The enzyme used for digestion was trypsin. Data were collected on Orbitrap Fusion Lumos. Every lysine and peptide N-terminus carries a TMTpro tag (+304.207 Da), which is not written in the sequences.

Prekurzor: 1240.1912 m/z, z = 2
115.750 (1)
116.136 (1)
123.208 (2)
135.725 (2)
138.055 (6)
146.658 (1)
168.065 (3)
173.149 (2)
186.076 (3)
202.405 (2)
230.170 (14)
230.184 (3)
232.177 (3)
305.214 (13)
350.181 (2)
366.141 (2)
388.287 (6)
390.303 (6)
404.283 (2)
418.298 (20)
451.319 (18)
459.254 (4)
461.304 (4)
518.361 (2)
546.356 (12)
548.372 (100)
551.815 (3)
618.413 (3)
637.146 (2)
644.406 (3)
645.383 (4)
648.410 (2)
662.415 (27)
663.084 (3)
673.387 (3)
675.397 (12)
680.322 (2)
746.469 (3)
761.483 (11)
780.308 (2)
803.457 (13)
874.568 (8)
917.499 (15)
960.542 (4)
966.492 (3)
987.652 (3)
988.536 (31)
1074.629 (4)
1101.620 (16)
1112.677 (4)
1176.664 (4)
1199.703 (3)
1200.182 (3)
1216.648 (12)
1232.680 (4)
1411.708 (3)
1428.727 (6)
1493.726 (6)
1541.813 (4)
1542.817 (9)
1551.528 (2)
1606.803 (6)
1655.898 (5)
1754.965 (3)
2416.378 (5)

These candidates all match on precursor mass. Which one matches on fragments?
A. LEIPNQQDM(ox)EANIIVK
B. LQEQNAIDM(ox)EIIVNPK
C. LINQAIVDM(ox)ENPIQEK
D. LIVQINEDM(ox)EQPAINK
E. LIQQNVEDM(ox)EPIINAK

B = LQEQNAIDM(ox)EIIVNPK. Matched b and y ions stand at 2 for A, 14 for B, 2 for C, 2 for D and 2 for E.

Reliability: confident
Fragment matches:
ion	m/z
y1 +K	451.32
y2 +P	548.37
y3 +N	662.42
y4 +V	761.48
y5 +I	874.57
y6 +I	987.65
b1 +L	418.30
b2 +Q	546.36
b3 +E	675.40
b4 +Q	803.46
b5 +N	917.50
b6 +A	988.54
b7 +I	1101.62
b8 +D	1216.65
y3-H2O	644.41
y3-NH3	645.38
b10-CH4SO	1428.73
b11-CH4SO	1541.81
a1	390.30
a2	518.36
a6	960.54
cleaved tag	305.21